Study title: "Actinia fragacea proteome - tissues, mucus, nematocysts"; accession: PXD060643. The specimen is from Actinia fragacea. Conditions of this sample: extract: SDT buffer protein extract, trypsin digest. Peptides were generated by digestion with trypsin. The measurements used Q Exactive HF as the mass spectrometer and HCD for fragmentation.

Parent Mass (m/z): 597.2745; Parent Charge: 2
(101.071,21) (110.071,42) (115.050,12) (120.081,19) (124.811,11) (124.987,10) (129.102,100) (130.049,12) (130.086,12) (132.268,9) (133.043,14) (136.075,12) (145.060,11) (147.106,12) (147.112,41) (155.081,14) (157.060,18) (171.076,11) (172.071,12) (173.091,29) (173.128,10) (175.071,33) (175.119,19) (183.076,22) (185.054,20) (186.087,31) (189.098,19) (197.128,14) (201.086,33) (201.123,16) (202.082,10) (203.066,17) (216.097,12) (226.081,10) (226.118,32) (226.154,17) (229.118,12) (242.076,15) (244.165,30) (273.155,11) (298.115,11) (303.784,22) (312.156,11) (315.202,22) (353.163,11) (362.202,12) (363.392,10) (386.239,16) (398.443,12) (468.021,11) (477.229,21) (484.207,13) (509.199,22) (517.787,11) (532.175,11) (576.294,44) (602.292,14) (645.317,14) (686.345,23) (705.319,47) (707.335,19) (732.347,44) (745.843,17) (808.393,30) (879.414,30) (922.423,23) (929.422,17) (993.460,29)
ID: EAANTMVDSQK [0.99]
Molecular formula: C47H80N14O20S; Share of listed intensity explained: 32%; Cleavages seen: 8 of 10; Source protein: Transcobalamin-2-like (LOC116294060, A0A6P8HXQ5); Location: 211-221; Precursor neutral mass: 1192.534 Da; Peptide ends: one end was not made by the enzyme; Residues whose order the peaks leave open: E1-A2, S9-Q10
Matched peaks:
* 129.102 = y1-H2O
* 576.294 = y5
* 147.112 = y1
* 201.086 = b2
* 808.393 = y7
* 173.091 = a2
* 993.460 = y9
* 922.423 = y8
* 183.076 = b2-H2O
* 477.229 = y4
* 101.071 = imm. Q
* 707.335 = y6
* 362.202 = y3
* 130.086 = y1-NH3